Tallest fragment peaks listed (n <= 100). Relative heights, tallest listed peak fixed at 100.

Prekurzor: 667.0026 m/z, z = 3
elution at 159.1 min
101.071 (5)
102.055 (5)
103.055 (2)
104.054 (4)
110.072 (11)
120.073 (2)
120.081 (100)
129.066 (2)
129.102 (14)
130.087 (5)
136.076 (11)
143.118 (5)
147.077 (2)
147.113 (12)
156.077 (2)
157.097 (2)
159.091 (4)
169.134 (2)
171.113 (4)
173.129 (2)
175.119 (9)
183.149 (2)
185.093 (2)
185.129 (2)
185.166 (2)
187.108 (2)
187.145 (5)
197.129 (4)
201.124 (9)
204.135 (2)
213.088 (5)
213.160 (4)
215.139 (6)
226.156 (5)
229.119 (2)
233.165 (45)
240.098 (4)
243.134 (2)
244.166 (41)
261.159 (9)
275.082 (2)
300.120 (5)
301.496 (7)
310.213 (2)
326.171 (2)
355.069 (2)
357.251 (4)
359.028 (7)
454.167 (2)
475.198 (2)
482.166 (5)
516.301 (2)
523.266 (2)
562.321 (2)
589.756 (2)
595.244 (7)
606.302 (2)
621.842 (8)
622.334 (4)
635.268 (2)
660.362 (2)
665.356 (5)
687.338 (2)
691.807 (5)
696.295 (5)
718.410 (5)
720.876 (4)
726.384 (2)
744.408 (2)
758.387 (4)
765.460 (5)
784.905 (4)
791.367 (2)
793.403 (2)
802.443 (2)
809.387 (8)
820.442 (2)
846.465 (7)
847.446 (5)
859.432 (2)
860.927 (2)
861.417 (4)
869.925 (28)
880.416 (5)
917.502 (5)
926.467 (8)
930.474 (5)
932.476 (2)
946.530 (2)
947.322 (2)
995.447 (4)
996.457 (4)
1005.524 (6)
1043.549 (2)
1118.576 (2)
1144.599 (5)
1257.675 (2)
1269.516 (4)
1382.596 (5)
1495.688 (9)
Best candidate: FLDGDH[Carbamidomethyl]LTLADC[Carbamidomethyl]NLLPK
Chance of being right: 85%
Other contenders: other - 15%
Mass error: -1.0 ppm | Explained intensity: 56% | Bond coverage: 12 of 16 | Neutral mass: 1997.986 Da | Order taken from the database: D3-D5, C12-L14
Labelled peaks: 110.072 (imm H); 120.081 (imm F); 129.102 (y1-H2O); 130.087 (y1-NH3); 147.113 (y1); 185.129 (int. LA); 187.145 (int. LT-CO); 197.129 (int. LT-H2O); 201.124 (int. LD-CO); 215.139 (int. LT); 226.156 (y2-H2O); 229.119 (int. LD); 233.165 (a2); 244.166 (y2); 261.159 (b2); 275.082 (int. C[Carbamidomethyl]N); 357.251 (y3); 482.166 (int. DGDH[Carbamidomethyl]); 726.384 (y12++); 744.408 (y6); 859.432 (y7); 860.927 (y15-H2O++); 861.417 (y15-NH3++); 869.925 (y15++); 926.467 (y16++); 930.474 (y8); 1043.549 (y9); 1144.599 (y10); 1257.675 (y11)

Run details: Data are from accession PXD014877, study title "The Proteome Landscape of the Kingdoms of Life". Conditions of this sample: organism: Gallus gallus; fraction: high-pH fraction 7. Digestion was done with trypsin. Mass spectrometer: Q Exactive. Fragmentation method: HCD.